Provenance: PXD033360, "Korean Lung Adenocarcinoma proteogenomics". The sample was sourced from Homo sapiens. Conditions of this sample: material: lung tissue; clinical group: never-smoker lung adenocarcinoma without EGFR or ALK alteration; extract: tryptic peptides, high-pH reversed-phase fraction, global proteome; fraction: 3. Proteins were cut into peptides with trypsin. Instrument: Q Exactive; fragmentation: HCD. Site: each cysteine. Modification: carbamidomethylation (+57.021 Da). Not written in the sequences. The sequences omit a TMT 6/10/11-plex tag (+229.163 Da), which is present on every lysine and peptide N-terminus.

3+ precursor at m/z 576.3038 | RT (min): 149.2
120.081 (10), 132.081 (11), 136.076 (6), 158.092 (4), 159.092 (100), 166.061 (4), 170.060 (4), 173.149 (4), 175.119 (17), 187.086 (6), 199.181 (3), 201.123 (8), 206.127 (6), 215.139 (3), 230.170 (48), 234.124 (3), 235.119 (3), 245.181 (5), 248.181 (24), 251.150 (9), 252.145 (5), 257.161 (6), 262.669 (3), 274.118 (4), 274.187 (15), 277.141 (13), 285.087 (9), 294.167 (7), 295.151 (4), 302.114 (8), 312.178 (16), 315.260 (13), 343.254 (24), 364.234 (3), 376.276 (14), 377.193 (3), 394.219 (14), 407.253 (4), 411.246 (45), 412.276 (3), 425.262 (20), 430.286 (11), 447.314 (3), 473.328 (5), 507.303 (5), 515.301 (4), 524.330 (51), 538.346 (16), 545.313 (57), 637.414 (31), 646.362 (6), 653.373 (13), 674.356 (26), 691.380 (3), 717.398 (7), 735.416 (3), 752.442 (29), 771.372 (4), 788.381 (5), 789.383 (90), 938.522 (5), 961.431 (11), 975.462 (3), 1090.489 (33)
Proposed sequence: ISDEDWDIIHRV
Confidence: near certain, 99%
Competing matches: none
PTMs: only the fixed ones | Formula: C74[13C]4H120N19[15N]O24 | Calculated mass: 1725.8889 Da | Intensity explained: 71% | Bond coverage: 10 of 11 | Source protein: Peroxisomal multifunctional enzyme type 2 (HSD17B4, P51659) | Species: Homo sapiens | Precursor neutral mass: 1725.890 Da
Annotated peaks: 159.092: imm W | 206.127: y3 2+ | 230.170: tag ion | 251.150: int(IH) | 257.161: y2-NH3 | 262.669: y4 2+ | 274.118: int(DW-CO) | 274.187: y2 | 294.167: int(HR) | 302.114: int(DW) | 315.260: a1 | 343.254: b1 | 364.234: int(IIH) | 394.219: y3-NH3 | 407.253: int(IHR) | 411.246: y3 | 412.276: b2-H2O | 430.286: b2 | 507.303: y4-NH3 | 524.330: y4 | 545.313: b3 | 637.414: y5 | 646.362: a4 | 674.356: b4 | 735.416: y6-NH3 | 752.442: y6 | 771.372: b5-H2O | 789.383: b5 | 938.522: y7 | 975.462: b6 | 1090.489: b7